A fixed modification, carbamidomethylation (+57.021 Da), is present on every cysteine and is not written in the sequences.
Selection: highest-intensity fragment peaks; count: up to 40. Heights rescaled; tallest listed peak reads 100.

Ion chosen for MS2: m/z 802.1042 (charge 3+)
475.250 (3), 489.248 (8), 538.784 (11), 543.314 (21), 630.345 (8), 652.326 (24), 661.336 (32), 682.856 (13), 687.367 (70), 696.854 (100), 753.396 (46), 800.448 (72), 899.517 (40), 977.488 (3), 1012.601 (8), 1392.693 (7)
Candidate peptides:
#1 TGGAFLHHGVVTSGALVIGSPVEAK (strong, 90%)
Mods: none
Explained intensity: 96%
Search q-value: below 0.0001
Protein match: Alanine--tRNA ligase (alaS, Q88EI8)
Protein positions: 525-549
Residues the ladder does not order: T1-V10, T12-G14, P21-K25
Annotated peaks:
696.854	b15++
800.448	y8+
687.367	y7+
753.396	b16++
899.517	y9+
661.336	b14++
652.326	b14-H2O++
543.314	y5+
538.784	b11++
489.248	b10++
630.345	y6+
1012.601	y10+
1392.693	b15+
977.488	b10+

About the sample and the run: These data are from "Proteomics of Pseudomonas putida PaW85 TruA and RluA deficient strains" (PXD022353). Organism(s): Pseudomonas putida KT2440. Experimental condition: strain: PaW85 (KT2440 isogenic); material: whole cells; genotype: wild type; medium: M9 glucose + casamino acids; time: mid-log phase. Digestion enzyme: trypsin. What were the spectra measured on? LTQ Orbitrap XL.